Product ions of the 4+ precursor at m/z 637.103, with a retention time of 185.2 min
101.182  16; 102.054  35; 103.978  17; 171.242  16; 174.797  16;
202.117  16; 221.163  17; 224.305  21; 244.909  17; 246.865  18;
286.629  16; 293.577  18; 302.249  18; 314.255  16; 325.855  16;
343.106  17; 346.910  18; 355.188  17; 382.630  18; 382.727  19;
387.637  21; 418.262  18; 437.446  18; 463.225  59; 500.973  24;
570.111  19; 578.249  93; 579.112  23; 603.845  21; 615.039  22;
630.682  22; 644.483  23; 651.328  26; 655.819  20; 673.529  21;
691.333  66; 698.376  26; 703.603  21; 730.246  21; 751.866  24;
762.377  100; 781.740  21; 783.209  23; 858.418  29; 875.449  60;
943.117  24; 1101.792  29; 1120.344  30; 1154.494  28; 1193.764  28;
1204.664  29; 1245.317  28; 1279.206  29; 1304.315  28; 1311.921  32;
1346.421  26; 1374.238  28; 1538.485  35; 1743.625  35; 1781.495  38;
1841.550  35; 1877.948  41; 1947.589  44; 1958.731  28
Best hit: [TMT6plex]-K[TMT6plex]LEQDINELEIALDSSNR [0.90]
Monoisotopic mass: 2544.3801 Da
Matched intensity: 25%
Bond coverage: 5 of 17
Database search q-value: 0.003
Residues the ladder does not order: K1-E10, S15-R18
Matched peaks:
m/z 762.377: y7
m/z 578.249: y5
m/z 691.333: y6
m/z 875.449: y8
m/z 463.225: y4
m/z 102.054: immonium E
m/z 858.418: y8-NH3

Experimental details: Organism: Mytilus galloprovincialis. Experimental condition: run type: fraction series; material: gills; mixed conditions: control, solvent control (acetone) and TDCPP 10 µg/L at 7 and 28 days; extract: high pH reversed-phase peptide fraction; fraction: fraction 4. Proteolytic enzyme: trypsin. Recorded on LTQ Orbitrap Elite.